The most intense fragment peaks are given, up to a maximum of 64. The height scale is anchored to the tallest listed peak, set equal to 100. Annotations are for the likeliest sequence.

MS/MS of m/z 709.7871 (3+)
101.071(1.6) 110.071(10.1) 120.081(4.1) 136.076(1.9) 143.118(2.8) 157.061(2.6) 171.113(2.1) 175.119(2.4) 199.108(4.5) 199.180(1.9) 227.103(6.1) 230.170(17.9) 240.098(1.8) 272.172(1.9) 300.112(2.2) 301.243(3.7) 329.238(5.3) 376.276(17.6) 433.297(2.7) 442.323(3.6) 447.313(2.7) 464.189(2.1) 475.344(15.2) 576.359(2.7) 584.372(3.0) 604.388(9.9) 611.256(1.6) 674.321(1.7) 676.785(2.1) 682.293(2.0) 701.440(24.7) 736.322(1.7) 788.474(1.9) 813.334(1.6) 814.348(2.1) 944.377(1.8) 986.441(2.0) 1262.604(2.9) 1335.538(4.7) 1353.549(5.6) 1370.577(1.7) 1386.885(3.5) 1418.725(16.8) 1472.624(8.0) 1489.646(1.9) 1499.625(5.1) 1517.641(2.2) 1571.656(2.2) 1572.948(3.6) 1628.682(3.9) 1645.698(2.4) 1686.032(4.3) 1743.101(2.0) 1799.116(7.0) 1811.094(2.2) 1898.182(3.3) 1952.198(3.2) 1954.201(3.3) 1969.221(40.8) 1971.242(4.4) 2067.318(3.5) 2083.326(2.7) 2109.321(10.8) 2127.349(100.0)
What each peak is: 175.119 y1, 230.170 intact tag, 272.172 y2, 301.243 a1, 329.238 b1, 442.323 b2, 1386.885 y8, 1572.948 y10, 1686.032 y11, 1743.101 b10, 1799.116 y12, 2127.349 precursor
Peptide: (+229.16)-VLLGETGK(+229.16)EK(+229.16)LPR, probability 0.90
Modifications: a TMT 6/10/11-plex tag on the N-terminus, a TMT 6/10/11-plex tag on K8 and a TMT 6/10/11-plex tag on K10 | Monoisotopic mass: 2126.3396 Da | Precursor error: -0.0 ppm | Backbone bonds with an ion: 7 of 12 | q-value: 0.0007 | Protein's organism: Homo sapiens | Observed mass: 2126.339 Da | Residues whose order the peaks leave open: G4-E5, T6-K10

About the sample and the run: Taxonomy: Homo sapiens. The sample: material: esophageal biopsy; multiplexed: Barrett's esophagus, paired adjacent normal and non-Barrett's control biopsies. Enzyme: trypsin. MS/MS acquired on Q Exactive HF-X. Processing: isotope clusters collapsed and converted to charge 1; other peaks left as measured.